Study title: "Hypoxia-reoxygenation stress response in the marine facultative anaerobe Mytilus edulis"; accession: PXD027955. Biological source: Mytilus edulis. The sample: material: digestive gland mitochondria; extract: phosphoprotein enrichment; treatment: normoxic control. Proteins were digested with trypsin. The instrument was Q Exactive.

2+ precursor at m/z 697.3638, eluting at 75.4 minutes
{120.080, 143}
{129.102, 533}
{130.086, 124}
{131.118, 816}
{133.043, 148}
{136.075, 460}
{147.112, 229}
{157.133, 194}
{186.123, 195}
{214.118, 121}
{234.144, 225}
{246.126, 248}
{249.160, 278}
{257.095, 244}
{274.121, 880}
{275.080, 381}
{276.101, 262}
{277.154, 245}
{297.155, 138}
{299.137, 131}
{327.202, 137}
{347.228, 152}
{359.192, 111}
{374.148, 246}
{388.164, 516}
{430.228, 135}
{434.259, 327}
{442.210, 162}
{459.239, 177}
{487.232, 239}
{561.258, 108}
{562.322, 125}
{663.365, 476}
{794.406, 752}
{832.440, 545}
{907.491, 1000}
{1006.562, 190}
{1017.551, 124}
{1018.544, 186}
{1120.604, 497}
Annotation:
129.102  y1-H2O
130.086  y1-NH3
133.043  imm C(cam)
147.112  y1
186.123  int(NV-CO)
214.118  int(NV)
234.144  y2
246.126  a2
274.121  b2
275.080  int(C[+57.0215]N)
327.202  int(NVL)
347.228  y3
374.148  int(C[+57.0215]NV)
388.164  b3
430.228  int(TQSL)
434.259  y4
459.239  a4
487.232  b4
562.322  y5
663.365  y6
794.406  y7
907.491  y8
1006.562  y9
1120.604  y10
Best candidate: LC[+57.0215]NVLMTQSLSK - confident
Modified residues: carbamidomethylation on C2
Monoisotopic mass: 1392.7105 Da
Precursor error: +1.8 ppm
Backbone bonds with an ion: 10 of 11
Source protein: Uncharacterized protein (MEDL_12583, A0A8S3QXK3)
Residues: 197-208
Taxon: Mytilus edulis
Measured neutral mass: 1392.713 Da
Residues whose order the peaks leave open: L1-C2